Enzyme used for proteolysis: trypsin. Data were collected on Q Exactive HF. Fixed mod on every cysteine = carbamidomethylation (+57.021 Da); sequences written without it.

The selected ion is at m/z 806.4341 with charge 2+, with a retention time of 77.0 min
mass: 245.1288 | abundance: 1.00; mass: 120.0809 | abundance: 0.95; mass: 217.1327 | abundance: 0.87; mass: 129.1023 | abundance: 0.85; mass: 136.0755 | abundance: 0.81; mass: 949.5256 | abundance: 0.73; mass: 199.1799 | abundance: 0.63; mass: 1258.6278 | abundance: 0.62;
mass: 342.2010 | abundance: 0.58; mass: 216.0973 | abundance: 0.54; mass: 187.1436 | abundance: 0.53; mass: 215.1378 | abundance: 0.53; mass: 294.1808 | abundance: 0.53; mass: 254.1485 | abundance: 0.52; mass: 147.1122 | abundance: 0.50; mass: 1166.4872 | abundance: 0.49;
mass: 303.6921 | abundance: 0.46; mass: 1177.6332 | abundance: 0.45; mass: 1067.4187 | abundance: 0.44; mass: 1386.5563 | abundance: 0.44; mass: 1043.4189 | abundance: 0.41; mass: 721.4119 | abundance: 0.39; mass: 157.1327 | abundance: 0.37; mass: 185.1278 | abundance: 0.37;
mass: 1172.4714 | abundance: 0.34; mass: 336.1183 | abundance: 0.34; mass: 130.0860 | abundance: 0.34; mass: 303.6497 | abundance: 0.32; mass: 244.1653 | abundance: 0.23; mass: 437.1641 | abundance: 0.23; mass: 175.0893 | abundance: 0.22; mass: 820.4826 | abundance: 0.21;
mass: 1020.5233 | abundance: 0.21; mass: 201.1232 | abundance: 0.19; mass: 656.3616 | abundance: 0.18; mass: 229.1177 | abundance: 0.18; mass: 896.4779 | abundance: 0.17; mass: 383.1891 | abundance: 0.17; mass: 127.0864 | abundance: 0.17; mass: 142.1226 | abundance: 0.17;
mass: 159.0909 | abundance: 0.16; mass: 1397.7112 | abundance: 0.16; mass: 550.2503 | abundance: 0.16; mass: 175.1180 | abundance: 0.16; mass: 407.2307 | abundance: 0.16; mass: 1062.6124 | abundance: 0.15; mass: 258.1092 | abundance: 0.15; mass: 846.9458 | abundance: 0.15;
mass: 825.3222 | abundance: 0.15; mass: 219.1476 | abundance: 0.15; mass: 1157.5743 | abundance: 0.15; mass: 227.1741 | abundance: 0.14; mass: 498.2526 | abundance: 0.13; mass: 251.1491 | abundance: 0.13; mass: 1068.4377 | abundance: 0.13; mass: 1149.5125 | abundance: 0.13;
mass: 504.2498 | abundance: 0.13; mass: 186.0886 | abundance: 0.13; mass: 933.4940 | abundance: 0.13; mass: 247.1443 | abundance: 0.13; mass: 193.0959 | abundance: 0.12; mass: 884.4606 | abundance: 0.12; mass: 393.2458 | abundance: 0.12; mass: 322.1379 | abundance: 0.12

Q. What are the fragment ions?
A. y1 at 147.11; y2 at 294.18; y3 at 393.25; y6 at 721.41; y7 at 820.48; y8 at 949.53; y9 at 1062.61; y10 at 1177.63; y12 at 1397.71; b2 at 215.14; b5 at 550.25; y1-H2O at 129.10; y1-NH3 at 130.09; b3-H2O at 254.15; a2 at 187.14; a3 at 244.17; internal TGY at 322.14; internal GYD at 336.12; internal TGYD at 437.16; F immonium at 120.08; Y immonium at 136.08

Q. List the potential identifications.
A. LTGYDIEVAKEVFK
Confidence in the match: 0.99
Runners-up: n/a
Likely interfering peptide: LIDVEWEDDYSTK (2+, m/z 806.87): b2 at 227.17; b3 at 342.20; y4 at 498.25; y8 at 1043.42; y11 at 1386.56